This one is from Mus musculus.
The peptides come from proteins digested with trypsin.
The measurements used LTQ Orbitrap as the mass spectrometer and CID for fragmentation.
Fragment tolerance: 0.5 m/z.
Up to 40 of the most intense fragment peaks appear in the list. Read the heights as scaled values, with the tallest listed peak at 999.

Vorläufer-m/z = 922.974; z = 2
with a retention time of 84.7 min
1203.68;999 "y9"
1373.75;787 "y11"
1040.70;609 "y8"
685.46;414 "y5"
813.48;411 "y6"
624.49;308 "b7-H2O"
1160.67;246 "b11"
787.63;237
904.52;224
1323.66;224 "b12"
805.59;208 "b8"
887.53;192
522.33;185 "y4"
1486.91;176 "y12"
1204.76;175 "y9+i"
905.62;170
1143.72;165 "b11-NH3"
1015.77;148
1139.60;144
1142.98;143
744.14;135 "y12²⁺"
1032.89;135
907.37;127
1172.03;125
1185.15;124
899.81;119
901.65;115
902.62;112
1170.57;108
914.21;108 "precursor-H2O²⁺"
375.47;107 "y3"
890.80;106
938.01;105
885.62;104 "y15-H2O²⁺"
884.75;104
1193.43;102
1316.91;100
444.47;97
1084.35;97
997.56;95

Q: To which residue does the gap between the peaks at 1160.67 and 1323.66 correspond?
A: Peak-to-peak difference 162.99; matches tyrosine (Y), residue mass 163.06.

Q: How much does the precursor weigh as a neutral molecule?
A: Multiplying (m/z − 1.00728) by 2 gives a neutral mass of 1843.933 Da.

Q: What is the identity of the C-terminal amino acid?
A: Arginine, i.e. R.

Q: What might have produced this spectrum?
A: GMGLLGLYNLQYFAER, 0.99